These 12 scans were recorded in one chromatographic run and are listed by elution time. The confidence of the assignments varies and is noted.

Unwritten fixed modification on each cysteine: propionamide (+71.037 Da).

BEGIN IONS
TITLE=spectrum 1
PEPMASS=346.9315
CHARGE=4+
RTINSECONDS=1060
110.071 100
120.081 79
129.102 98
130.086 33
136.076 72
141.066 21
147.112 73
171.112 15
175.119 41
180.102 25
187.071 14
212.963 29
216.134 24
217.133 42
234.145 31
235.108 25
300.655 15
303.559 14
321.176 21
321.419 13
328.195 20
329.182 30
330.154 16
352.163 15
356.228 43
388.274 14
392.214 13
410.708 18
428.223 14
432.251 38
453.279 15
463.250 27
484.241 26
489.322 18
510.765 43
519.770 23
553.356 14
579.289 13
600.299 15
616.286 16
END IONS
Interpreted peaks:
m/z 110.071: immonium H
m/z 120.081: immonium F
m/z 129.102: y1-H2O
m/z 130.086: y1-NH3
m/z 147.112: y1
m/z 171.112: a2
m/z 216.134: y2-H2O
m/z 234.145: y2
m/z 300.655: y6++
m/z 321.419: y12++++
m/z 392.214: y4
m/z 428.223: y12+++
m/z 463.250: y5
m/z 510.765: y10-H2O++
m/z 519.770: y10++
Peptide: TPFHTSLHAGTSK picked at isotope +1 (very strong)
Precursor neutral mass: 1383.697 Da (M+1 peak); Order not fixed by the main ion series: P2-F3, H4-L7, G10-T11

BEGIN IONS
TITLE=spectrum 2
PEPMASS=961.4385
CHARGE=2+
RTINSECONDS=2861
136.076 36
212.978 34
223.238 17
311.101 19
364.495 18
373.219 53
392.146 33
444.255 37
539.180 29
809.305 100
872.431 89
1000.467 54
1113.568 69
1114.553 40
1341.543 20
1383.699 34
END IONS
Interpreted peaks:
m/z 136.076: immonium Y
m/z 373.219: y3
m/z 392.146: b3
m/z 444.255: y4
m/z 539.180: b4
m/z 809.305: b7
m/z 872.431: y9
m/z 1000.467: y10
m/z 1113.568: y11
m/z 1383.699: y14
Peptide: (+27.99)-EAYM(+15.99)GNVLQGGEGQAPTR (weak)
Precursor neutral mass: 1920.862 Da

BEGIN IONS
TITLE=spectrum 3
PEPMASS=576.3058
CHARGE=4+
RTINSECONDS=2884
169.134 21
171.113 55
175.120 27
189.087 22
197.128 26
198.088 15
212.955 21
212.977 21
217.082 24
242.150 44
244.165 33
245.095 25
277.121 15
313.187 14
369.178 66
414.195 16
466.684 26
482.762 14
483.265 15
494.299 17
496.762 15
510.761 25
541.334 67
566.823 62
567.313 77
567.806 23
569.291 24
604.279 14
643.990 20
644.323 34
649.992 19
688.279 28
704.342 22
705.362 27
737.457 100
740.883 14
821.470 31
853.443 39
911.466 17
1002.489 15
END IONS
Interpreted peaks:
m/z 171.113: b2
m/z 175.120: y1
m/z 242.150: b3
m/z 313.187: internal-ALQ
m/z 569.291: y15+++
m/z 649.992: y17+++
m/z 704.342: y6
m/z 705.362: y12++
m/z 740.883: y13++
m/z 853.443: y15++
Peptide: AVALQNPQAHVIENLH(+15.99)AAAYR (very weak)
Precursor neutral mass: 2301.194 Da

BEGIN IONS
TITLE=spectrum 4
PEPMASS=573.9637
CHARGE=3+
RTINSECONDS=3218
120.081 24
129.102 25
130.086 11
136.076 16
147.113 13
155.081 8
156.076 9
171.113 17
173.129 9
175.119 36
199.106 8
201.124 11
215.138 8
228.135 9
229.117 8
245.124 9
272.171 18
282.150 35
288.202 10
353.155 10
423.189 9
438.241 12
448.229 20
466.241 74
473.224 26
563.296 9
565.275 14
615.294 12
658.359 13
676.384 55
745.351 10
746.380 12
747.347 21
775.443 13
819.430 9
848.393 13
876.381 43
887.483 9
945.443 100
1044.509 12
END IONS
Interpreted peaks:
m/z 120.081: immonium F
m/z 171.113: internal-PT-CO
m/z 175.119: y1
m/z 199.106: internal-PT
m/z 215.138: internal-TI
m/z 282.150: b6++
m/z 353.155: b4
m/z 448.229: b5-H2O
m/z 466.241: b5
m/z 473.224: y8++
m/z 563.296: b6
m/z 565.275: y4
m/z 658.359: b7-H2O
m/z 676.384: b7
m/z 747.347: y6
m/z 775.443: b8
m/z 848.393: y7
m/z 945.443: y8
m/z 1044.509: y9
Peptide: HGGTIPIVPTAE(-18.01)FQDR (moderate); HGGTIPIVPT(-18.01)AEFQDR (very weak)
Precursor neutral mass: 1718.869 Da

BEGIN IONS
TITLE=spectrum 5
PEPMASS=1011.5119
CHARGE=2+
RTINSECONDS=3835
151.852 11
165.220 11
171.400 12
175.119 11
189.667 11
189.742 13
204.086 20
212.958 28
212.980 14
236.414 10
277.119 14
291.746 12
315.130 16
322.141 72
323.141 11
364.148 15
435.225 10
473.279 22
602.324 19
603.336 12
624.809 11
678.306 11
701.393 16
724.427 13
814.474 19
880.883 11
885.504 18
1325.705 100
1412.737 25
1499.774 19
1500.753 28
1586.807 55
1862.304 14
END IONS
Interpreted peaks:
m/z 175.119: y1
m/z 322.141: b3
m/z 435.225: b4
m/z 473.279: y4
m/z 602.324: y5
m/z 678.306: b7-H2O
m/z 701.393: y6
m/z 814.474: y7
m/z 885.504: y8
m/z 1325.705: y12
m/z 1412.737: y13
m/z 1499.774: y14
m/z 1586.807: y15
Peptide: SAYISSSPDEVALVEGIQR picked at isotope +1 (very strong)
Precursor neutral mass: 2021.009 Da (M+1 peak); Order not fixed by the main ion series: S1-Y3, P8-V11, G16-Q18

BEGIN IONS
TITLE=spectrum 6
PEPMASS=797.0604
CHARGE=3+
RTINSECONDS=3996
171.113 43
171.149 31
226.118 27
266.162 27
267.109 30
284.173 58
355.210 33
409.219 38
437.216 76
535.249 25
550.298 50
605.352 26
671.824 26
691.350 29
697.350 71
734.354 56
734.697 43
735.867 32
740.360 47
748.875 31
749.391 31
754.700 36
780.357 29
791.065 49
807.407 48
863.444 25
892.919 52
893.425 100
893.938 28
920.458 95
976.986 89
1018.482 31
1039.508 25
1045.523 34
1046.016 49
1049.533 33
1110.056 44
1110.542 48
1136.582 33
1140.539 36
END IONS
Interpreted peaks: nothing assigned
Peptide: no peptide assigned
Precursor neutral mass: 2388.159 Da

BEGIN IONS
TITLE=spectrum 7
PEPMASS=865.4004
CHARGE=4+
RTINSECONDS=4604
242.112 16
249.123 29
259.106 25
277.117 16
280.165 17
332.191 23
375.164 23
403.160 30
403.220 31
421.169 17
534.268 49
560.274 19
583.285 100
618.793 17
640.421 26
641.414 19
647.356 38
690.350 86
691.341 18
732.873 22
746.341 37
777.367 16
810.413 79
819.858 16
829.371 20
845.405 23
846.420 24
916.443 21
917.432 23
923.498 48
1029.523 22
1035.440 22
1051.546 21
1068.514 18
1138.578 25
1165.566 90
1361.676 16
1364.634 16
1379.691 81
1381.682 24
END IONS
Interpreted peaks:
m/z 242.112: internal-GSP
m/z 249.123: a2
m/z 259.106: b2-H2O
m/z 277.117: b2
m/z 332.191: y3
m/z 403.160: b4-H2O
m/z 421.169: b4
m/z 534.268: y5
m/z 647.356: y6
m/z 690.350: y13++
m/z 777.367: y14++
m/z 810.413: y7
m/z 819.858: b16-H2O++
m/z 923.498: y8
m/z 1051.546: y9
m/z 1138.578: y10
m/z 1361.676: y13-H2O
m/z 1379.691: y13
Peptide: EFGSPDGVCLHSVDAAFTCPGSSQLYIMAGQK picked at isotope +1 (strong)
Precursor neutral mass: 3457.572 Da (M+1 peak); Order not fixed by the main ion series: E1-F2, G3-S4, P5-T18, P20-S22, M28-A29, G30-K32

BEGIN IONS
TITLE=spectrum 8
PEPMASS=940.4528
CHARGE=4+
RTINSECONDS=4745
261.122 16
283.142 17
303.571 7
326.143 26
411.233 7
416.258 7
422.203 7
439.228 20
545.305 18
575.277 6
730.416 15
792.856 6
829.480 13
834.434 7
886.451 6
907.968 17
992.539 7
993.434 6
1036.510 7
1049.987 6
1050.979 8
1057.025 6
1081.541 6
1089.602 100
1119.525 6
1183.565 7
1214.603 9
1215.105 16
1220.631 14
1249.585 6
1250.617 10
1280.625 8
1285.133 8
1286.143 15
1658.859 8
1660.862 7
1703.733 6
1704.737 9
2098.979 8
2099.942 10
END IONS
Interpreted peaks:
m/z 261.122: internal-PY
m/z 283.142: a2
m/z 326.143: internal-PNN
m/z 416.258: y4
m/z 439.228: internal-IPNN
m/z 545.305: y10++
m/z 575.277: internal-PYVSQ
m/z 730.416: y7
m/z 829.480: y8
m/z 992.539: y9
m/z 993.434: b19++
m/z 1049.987: b20++
m/z 1089.602: y10
m/z 1220.631: y11
m/z 1658.859: y15
m/z 1703.733: b16
m/z 1704.737: b16 isotope
m/z 2098.979: b20
Peptide: YFNPIGAHASGCIGEDPQGIPNNLMPYVSQVAIGR picked at isotope +2 (weak); YFNPIGAHASGCIGEDPQGIPN(+0.98)NLMPYVSQVAIGR picked at isotope +1 (very weak); YFNPIGAHASGCIGEDPQGIPNN(+0.98)LMPYVSQVAIGR picked at isotope +1 (very weak); YFN(+0.98)PIGAHASGCIGEDPQGIPNNLMPYVSQVAIGR picked at isotope +1 (very weak)
Precursor neutral mass: 3757.782 Da (M+2 peak)

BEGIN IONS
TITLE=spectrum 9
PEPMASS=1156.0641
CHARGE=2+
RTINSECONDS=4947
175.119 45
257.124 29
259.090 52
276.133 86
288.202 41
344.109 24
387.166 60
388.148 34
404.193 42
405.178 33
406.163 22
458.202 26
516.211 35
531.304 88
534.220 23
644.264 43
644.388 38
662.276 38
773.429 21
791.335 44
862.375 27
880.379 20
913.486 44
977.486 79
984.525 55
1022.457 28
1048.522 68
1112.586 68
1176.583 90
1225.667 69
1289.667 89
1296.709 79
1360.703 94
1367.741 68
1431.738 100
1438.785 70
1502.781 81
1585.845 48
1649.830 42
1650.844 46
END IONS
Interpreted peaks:
m/z 175.119: y1
m/z 257.124: internal-QQ
m/z 259.090: b2
m/z 276.133: internal-FQ
m/z 288.202: y2
m/z 387.166: internal-EFQ-H2O
m/z 388.148: b3-H2O
m/z 404.193: internal-FQQ
m/z 405.178: internal-EFQ
m/z 406.163: b3
m/z 516.211: b4-H2O
m/z 531.304: y4
m/z 534.220: b4
m/z 644.264: b5-H2O
m/z 644.388: y5
m/z 662.276: b5
m/z 773.429: y6
m/z 791.335: b6-H2O
m/z 862.375: b7-H2O
m/z 880.379: b7
m/z 913.486: y8-CH4SO
m/z 977.486: y8
m/z 984.525: y9-CH4SO
m/z 1022.457: b9
m/z 1048.522: y9
m/z 1112.586: y10-CH4SO
m/z 1176.583: y10
m/z 1225.667: y11-CH4SO
m/z 1289.667: y11
m/z 1296.709: y12-CH4SO
m/z 1360.703: y12
m/z 1367.741: y13-CH4SO
m/z 1431.738: y13
m/z 1438.785: y14-CH4SO
m/z 1502.781: y14
m/z 1585.845: y15-CH4SO
Peptide: EEFQQFAAALQAGM(+15.99)EIGWLR (very strong)
Precursor neutral mass: 2310.114 Da; Order not fixed by the main ion series: G13-M14, G17-W18

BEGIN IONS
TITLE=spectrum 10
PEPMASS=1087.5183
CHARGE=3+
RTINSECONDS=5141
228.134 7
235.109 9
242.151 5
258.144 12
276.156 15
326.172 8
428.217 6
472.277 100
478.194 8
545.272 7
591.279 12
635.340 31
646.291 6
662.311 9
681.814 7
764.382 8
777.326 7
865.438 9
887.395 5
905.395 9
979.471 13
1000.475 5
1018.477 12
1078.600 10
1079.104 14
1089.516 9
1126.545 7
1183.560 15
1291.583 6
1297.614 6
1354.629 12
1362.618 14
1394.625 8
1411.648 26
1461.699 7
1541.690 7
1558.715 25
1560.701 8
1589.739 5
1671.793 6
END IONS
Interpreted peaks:
m/z 228.134: internal-VQ
m/z 235.109: b2
m/z 242.151: internal-QL
m/z 258.144: y2-H2O
m/z 276.156: y2
m/z 326.172: internal-PVE
m/z 428.217: internal-IAN(+0.98)Q
m/z 472.277: y4
m/z 478.194: b5
m/z 591.279: b6
m/z 635.340: y5
m/z 662.311: b7
m/z 764.382: y6
m/z 865.438: y7
m/z 887.395: b9-H2O
m/z 905.395: b9
m/z 979.471: y8
m/z 1000.475: b10-H2O
m/z 1018.477: b10
m/z 1089.516: b11
m/z 1126.545: y9
m/z 1183.560: y10
m/z 1291.583: b13
m/z 1297.614: y11
m/z 1354.629: y12
m/z 1362.618: b14
m/z 1394.625: y13-NH3
m/z 1411.648: y13
m/z 1461.699: b15
m/z 1541.690: y14-NH3
m/z 1558.715: y14
m/z 1589.739: b16
m/z 1671.793: y15
Peptide: AYAGDIAN(+0.98)QLASDAVQIFGGNGFNTEYPVEK (moderate); AYAGDIANQ(+0.98)LASDAVQIFGGNGFNTEYPVEK (very weak)
Precursor neutral mass: 3259.533 Da

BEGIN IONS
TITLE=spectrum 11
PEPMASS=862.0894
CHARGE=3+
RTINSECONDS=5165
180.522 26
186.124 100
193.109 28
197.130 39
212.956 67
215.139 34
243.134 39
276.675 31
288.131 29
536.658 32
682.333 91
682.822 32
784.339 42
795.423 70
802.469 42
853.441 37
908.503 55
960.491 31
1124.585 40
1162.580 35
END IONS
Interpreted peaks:
m/z 186.124: a2
m/z 682.333: y6
m/z 795.423: y7
m/z 908.503: y8
m/z 1124.585: y10
Peptide: NVSTSEDLLEEIESELLSTEFAK picked at isotope +1 (weak)
Precursor neutral mass: 2583.246 Da (M+1 peak)

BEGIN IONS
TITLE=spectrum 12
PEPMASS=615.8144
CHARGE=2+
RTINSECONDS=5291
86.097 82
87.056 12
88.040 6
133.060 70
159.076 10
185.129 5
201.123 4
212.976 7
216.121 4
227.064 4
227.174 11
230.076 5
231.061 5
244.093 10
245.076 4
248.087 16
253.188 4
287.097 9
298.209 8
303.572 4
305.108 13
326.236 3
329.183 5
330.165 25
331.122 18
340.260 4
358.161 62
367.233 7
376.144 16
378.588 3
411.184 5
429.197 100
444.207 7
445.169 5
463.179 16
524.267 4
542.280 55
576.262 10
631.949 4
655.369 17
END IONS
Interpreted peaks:
m/z 86.097: immonium L/I
m/z 87.056: immonium N
m/z 88.040: immonium D
m/z 133.060: y1
m/z 159.076: internal-SA
m/z 185.129: internal-LA
m/z 201.123: internal-LS
m/z 227.064: b2-H2O
m/z 227.174: internal-LI
m/z 230.076: y2-H2O
m/z 231.061: y2-NH3
m/z 244.093: internal-AGD
m/z 245.076: b2
m/z 248.087: y2
m/z 287.097: y3-H2O
m/z 298.209: internal-LAL
m/z 305.108: y3
m/z 329.183: internal-LSAG
m/z 330.165: a3
m/z 331.122: internal-SAGD
m/z 340.260: internal-LIL
m/z 358.161: b3
m/z 376.144: y4
m/z 411.184: b4-H2O
m/z 429.197: b4
m/z 445.169: y5-H2O
m/z 463.179: y5
m/z 524.267: b5-H2O
m/z 542.280: b5
m/z 576.262: y6
m/z 655.369: b6
Peptide: (+27.99)-TDLALILSAGDN (strong)
Precursor neutral mass: 1229.614 Da; Order not fixed by the main ion series: T1-D2

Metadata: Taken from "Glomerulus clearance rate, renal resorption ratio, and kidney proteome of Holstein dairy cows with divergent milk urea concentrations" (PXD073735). Organism of origin: Bos taurus. The sample: strain: German Holstein; material: kidney cortex and medulla; medium: total mixed ration, 15% crude protein. The proteins had been digested by trypsin. What were the spectra measured on? Q Exactive HF.